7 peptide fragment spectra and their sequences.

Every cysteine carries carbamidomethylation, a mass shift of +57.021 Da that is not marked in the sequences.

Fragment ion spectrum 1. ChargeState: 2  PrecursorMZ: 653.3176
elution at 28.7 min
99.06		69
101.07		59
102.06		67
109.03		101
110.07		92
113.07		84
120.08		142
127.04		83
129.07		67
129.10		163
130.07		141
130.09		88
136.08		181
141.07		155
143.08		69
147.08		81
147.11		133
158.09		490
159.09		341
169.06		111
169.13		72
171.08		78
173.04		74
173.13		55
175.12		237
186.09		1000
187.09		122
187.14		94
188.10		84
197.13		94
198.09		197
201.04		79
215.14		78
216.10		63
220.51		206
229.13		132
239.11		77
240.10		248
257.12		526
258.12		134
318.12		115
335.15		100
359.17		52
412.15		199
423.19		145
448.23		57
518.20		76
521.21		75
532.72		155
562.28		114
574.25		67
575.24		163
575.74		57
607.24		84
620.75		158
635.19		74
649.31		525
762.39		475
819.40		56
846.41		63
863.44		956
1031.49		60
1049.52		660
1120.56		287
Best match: NAAWTLSNLCR, probability 90%
Formula: C55H88N18O17S
Theoretical neutral mass: 1304.6296 Da
Organism: Plasmodium falciparum
Ion assignments: int AA = 143.08, a2 = 158.09, W immonium = 159.09, b2-NH3 = 169.06, y1 = 175.12, b2 = 186.09, b2 isotope = 187.09, int TL-CO = 187.14, int TL-H2O = 197.13, int TL = 215.14, a3 = 229.13, b3-H2O = 239.11, b3-NH3 = 240.10, b3 = 257.12, int AW = 258.12, y2-NH3 = 318.12, y2 = 335.15, y3 = 448.23, y5 = 649.31, y6 = 762.39, y7-NH3 = 846.41, y7 = 863.44, y8 = 1049.52, y9 = 1120.56

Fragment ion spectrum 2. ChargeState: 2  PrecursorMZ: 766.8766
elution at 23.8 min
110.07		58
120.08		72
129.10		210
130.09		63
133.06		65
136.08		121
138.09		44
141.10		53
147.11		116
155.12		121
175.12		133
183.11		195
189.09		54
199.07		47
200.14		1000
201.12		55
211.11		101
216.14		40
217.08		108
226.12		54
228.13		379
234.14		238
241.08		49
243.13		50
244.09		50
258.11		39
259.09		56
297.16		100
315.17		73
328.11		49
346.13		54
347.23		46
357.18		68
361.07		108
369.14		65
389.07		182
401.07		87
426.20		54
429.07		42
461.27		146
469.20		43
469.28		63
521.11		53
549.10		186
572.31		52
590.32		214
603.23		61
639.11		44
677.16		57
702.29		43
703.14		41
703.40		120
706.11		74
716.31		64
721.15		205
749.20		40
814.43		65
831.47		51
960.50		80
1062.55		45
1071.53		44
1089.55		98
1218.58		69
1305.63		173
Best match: NLSEEEQIENISK, probability 99%
Formula: C63H105N17O27
Theoretical neutral mass: 1531.7366 Da
Organism: Plasmodium falciparum
Ion assignments: y1-H2O = 129.10, y1-NH3 = 130.09, y1 = 147.11, int LS-H2O = 183.11, int SE-CO = 189.09, int SE-H2O = 199.07, a2 = 200.14, int LS = 201.12, b2-NH3 = 211.11, y2-H2O = 216.14, int SE = 217.08, b2 = 228.13, y2 = 234.14, int EE-H2O = 241.08, int IE = 243.13, int EN = 244.09, int EQ = 258.11, int EE = 259.09, b3-H2O = 297.16, b3 = 315.17, int SEE-H2O = 328.11, int SEE = 346.13, y3 = 347.23, int IEN = 357.18, b4-H2O = 426.20, y4 = 461.27, y5-H2O = 572.31, y5 = 590.32, b6 = 702.29, y6 = 703.40, y7-NH3 = 814.43, y7 = 831.47, y8 = 960.50, y9-H2O = 1071.53, y9 = 1089.55, y10 = 1218.58, y11 = 1305.63

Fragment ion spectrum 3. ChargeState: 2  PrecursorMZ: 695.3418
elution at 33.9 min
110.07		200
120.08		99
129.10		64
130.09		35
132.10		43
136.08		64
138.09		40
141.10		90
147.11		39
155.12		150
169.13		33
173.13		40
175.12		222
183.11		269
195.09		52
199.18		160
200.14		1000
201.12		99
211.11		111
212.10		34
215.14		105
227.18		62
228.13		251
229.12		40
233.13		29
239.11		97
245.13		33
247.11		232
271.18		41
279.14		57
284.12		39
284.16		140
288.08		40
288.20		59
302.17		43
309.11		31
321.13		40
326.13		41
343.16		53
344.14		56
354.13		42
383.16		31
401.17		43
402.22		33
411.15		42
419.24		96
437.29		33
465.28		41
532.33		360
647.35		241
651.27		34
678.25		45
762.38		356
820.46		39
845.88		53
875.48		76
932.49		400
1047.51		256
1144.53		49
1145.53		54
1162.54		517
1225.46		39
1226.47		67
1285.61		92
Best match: NLDDGIDDIMLR, probability 99%
Formula: C57H96N16O22S
Theoretical neutral mass: 1388.6606 Da
Organism: Plasmodium falciparum
Ion assignments: y1 = 175.12, a2 = 200.14, int LD-CO = 201.12, b2-NH3 = 211.11, b2 = 228.13, int LD = 229.12, int IM = 245.13, y2-NH3 = 271.18, int DDG = 288.08, y2 = 288.20, b3-NH3 = 326.13, b3 = 343.16, int LDD = 344.14, int LDDG = 401.17, y3-NH3 = 402.22, y3 = 419.24, y4 = 532.33, y5 = 647.35, y6 = 762.38, y8 = 932.49, y9 = 1047.51, y10-H2O = 1144.53, y10 = 1162.54

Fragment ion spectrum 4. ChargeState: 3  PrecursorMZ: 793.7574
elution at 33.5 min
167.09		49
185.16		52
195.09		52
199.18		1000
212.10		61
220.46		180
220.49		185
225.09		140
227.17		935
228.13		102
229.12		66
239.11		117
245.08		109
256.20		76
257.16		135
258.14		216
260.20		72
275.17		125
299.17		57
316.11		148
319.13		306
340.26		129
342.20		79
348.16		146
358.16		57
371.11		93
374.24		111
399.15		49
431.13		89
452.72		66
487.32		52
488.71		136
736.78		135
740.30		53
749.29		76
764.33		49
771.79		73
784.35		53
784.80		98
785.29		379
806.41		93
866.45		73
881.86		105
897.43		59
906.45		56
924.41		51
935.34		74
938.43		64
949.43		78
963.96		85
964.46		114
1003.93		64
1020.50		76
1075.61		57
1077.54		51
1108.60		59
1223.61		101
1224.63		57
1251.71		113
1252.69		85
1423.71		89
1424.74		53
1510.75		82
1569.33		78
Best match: ILILDEATSSLDNKSEYLVQK, probability 99%
Formula: C105H175N25O37
Theoretical neutral mass: 2378.2581 Da
Organism: Plasmodium falciparum
Ion assignments: a2 = 199.18, b2 = 227.17, int VQ = 228.13, int LD = 229.12, int DE = 245.08, y2-H2O = 257.16, y2-NH3 = 258.14, y2 = 275.17, int DEA = 316.11, b3 = 340.26, int ILD = 342.20, int LDE = 358.16, y3 = 374.24, y4 = 487.32, y14++ = 806.41, y7 = 866.45, y16-H2O++ = 897.43, y16++ = 906.45, y17++ = 963.96, y17++ isotope = 964.46, y18++ = 1020.50, y9 = 1108.60, y10 = 1223.61, y12 = 1423.71, y13 = 1510.75

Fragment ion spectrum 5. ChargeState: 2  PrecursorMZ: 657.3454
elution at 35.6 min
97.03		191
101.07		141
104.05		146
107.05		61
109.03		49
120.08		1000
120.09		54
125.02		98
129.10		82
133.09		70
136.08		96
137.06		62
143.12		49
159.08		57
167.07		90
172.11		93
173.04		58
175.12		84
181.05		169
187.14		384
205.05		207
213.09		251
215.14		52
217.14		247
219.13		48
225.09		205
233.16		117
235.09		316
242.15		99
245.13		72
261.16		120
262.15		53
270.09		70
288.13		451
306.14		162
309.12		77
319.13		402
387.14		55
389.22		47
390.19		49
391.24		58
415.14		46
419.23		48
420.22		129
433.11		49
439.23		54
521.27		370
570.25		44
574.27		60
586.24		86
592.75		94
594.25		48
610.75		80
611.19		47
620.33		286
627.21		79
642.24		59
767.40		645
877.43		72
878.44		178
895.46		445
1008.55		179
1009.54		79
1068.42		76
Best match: ASFLQFVTGTSR, probability 99%
Formula: C59H92N16O18
Theoretical neutral mass: 1312.6776 Da
Organism: Plasmodium falciparum
Ion assignments: Q immonium = 101.07, F immonium = 120.08, b2 = 159.08, y1 = 175.12, int FL-CO = 233.16, int LQ = 242.15, y2-NH3 = 245.13, int FL = 261.16, y2 = 262.15, b3-H2O = 288.13, b3 = 306.14, int FLQ = 389.22, a4 = 391.24, b4 = 419.23, y4 = 420.22, y8-H2O++ = 439.23, y5 = 521.27, y6 = 620.33, y7 = 767.40, b8-NH3 = 877.43, y8-NH3 = 878.44, y8 = 895.46, y9 = 1008.55

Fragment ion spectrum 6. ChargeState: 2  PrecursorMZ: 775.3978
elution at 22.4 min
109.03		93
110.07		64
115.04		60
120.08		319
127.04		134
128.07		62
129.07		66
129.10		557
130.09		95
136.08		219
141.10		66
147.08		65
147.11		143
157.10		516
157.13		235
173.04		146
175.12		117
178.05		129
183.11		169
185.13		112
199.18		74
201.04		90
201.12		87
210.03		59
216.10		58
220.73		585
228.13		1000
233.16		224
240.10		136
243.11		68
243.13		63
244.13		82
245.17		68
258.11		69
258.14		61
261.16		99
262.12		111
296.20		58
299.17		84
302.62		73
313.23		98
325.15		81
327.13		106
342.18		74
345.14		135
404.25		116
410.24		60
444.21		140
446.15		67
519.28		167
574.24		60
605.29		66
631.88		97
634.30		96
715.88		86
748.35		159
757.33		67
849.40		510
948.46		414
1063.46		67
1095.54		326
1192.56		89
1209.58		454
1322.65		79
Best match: GVAINFVTNDDKEK, probability 99%
Formula: C67H108N18O24
Theoretical neutral mass: 1548.7784 Da
Organism: Plasmodium falciparum
Ion assignments: F immonium = 120.08, a2 = 129.10, y1-NH3 = 130.09, y1 = 147.11, b2 = 157.10, int AI-CO = 157.13, int VT-H2O = 183.11, int AI = 185.13, int VT = 201.12, int TN = 216.10, b3 = 228.13, int DK = 244.13, y2-H2O = 258.14, int NF = 262.12, int AIN = 299.17, y3 = 404.25, int TNDD = 446.15, y4 = 519.28, y10++ = 605.29, y5 = 634.30, y6 = 748.35, y7 = 849.40, y8 = 948.46, y9 = 1095.54, y10 = 1209.58, y11 = 1322.65

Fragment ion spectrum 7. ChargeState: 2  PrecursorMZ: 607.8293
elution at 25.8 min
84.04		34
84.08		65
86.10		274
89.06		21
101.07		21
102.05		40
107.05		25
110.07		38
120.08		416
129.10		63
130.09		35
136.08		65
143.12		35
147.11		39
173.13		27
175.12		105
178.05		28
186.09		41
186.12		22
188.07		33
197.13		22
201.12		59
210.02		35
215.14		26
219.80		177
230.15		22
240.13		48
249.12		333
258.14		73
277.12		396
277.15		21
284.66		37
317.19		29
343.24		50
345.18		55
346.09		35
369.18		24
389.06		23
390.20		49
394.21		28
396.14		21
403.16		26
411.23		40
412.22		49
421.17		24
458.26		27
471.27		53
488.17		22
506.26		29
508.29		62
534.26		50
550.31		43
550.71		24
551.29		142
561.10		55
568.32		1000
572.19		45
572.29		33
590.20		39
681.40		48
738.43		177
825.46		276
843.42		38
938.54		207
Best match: FELSGIPPAQR, probability 99%
Formula: C55H87N15O16
Theoretical neutral mass: 1213.6455 Da
Ion assignments: E-H2O immonium = 84.04, L/I immonium = 86.10, Q immonium = 101.07, E immonium = 102.05, F immonium = 120.08, int LS-CO = 173.13, y1 = 175.12, int LS = 201.12, int LSG-H2O = 240.13, a2 = 249.12, int LSG = 258.14, b2 = 277.12, y5++ = 284.66, b3 = 390.20, int PPAQ = 394.21, y4 = 471.27, a5 = 506.26, b5 = 534.26, y5-NH3 = 551.29, y5 = 568.32, y6 = 681.40, y7 = 738.43, y8 = 825.46, y9 = 938.54

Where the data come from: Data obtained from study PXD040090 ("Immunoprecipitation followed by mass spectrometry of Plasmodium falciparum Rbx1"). Source organism: Plasmodium falciparum 3D7. Protease for the digest: trypsin. Peptides were fragmented with HCD and the spectra were recorded on Q Exactive HF.